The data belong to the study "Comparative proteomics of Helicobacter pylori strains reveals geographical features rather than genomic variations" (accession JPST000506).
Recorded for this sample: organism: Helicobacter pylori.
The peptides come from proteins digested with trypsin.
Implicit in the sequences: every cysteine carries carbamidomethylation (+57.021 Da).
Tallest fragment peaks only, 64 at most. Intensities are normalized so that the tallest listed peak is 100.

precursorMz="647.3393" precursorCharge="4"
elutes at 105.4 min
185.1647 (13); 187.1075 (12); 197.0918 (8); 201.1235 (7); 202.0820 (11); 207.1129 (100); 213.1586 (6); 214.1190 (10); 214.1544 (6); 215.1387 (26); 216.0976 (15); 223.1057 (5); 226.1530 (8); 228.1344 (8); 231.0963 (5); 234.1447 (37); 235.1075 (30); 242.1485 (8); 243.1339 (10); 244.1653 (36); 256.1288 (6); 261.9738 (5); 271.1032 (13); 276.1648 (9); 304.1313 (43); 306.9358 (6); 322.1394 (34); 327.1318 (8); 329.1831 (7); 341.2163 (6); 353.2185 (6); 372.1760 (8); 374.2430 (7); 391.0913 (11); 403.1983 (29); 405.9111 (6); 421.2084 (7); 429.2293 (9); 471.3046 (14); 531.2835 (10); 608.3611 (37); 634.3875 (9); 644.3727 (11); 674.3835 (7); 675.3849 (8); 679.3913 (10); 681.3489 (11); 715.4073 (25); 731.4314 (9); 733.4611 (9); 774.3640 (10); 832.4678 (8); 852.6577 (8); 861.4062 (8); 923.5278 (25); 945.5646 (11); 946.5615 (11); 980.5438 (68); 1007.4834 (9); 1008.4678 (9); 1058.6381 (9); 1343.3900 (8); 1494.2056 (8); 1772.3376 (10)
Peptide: AYSVIEESQIVNSSVGPFAHARPK
Assignment confidence: 90%
Modifications: none
Elemental formula: C115H180N32O36
Calculated monoisotopic mass: 2585.3238 Da
Error: +1.7 ppm
Cleavages seen: 9 of 23
Protein's organism: Helicobacter pylori
Neutral mass: 2585.328 Da
Order taken from the database: A1-Y2, I5-V15, F18-A19, A21-R22, P23-K24
Fragment matches: {"244.1653": "y2", "471.3046": "y4", "608.3611": "y5", "276.1648": "y7^3+", "923.5278": "y8", "980.5438": "y9", "235.1075": "b2", "322.1394": "b3", "421.2084": "b4", "226.1530": "y2-H2O", "304.1313": "b3-H2O", "403.1983": "b4-H2O", "774.3640": "b7-H2O", "861.4062": "b8-H2O", "207.1129": "a2", "185.1647": "internal VI-CO", "187.1075": "internal SV", "202.0820": "internal NS", "213.1586": "internal VI", "214.1190": "internal VN", "214.1544": "internal QI-CO", "215.1387": "internal IE-CO", "216.0976": "internal SQ", "242.1485": "internal QI", "243.1339": "internal IE", "329.1831": "internal SQI", "341.2163": "internal QIV", "372.1760": "internal IEE"}